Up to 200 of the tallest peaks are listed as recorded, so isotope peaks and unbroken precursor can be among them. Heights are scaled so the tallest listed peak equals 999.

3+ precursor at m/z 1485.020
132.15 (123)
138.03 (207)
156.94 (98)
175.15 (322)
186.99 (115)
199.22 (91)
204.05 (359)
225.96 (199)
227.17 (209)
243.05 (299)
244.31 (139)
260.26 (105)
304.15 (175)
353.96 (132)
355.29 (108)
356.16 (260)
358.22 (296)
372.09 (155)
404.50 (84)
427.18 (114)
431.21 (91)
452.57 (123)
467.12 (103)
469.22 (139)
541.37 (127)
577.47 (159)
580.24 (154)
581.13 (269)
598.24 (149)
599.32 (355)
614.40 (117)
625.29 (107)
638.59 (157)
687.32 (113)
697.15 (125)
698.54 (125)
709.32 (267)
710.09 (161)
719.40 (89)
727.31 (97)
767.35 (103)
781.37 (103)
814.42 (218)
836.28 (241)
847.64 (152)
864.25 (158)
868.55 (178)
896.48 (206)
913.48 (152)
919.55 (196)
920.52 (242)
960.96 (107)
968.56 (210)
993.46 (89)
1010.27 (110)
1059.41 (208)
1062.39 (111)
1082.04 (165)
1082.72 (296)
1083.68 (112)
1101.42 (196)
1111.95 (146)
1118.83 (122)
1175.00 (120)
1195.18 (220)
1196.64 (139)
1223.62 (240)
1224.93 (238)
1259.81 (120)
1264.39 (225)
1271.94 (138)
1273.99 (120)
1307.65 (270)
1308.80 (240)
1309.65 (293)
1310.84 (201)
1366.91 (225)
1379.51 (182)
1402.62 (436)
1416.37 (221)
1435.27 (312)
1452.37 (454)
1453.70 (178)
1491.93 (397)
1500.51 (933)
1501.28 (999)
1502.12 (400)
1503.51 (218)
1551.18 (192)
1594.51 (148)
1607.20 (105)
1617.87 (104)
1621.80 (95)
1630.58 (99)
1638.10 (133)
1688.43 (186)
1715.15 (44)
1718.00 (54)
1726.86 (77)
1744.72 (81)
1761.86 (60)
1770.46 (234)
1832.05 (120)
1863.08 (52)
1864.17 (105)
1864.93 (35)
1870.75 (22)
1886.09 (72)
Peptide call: LLNQEEGEYYNVPVADADNCSLLQKFEACNYPLELYER
Reliability: 0.90
Modified residues: none
Chemical formula: C197H294N48O66S2
Monoisotopic mass: 4452.0566 Da
Share of listed intensity explained: 24%
Bond coverage: 15 of 37
Source protein: Protein kinase C gamma type (Prkcg, P63318)
Location: 277-314
Organism: Mus musculus
Observed mass: 4452.038 Da
Interpreted peaks:
* 175.15 = y1
* 199.22 = a2
* 227.17 = b2
* 304.15 = y2
* 467.12 = y3
* 469.22 = b4
* 580.24 = y4
* 598.24 = b5
* 709.32 = y5
* 727.31 = b6
* 767.35 = b7-17
* 896.48 = b8-17
* 913.48 = b8
* 919.55 = y7
* 1082.72 = y8
* 1083.68 = y8 isotope
* 1196.64 = y9
* 1452.37 = y25^2+ or b12
* 1501.28 = y26^2+
* 1551.18 = y27^2+
* 1761.86 = y30-18^2+
* 1864.17 = y32^2+ or b33-18^2+
* 1886.09 = y15-17

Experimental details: The analysed material came from Mus musculus. Experimental condition: strain: Swiss; material: brain synaptic membrane fraction; time: postnatal day 15. The protease used was trypsin. Instrument: Orbitrap Fusion; fragmentation: HCD. Fragment masses are of low resolution, good to about 0.5 m/z.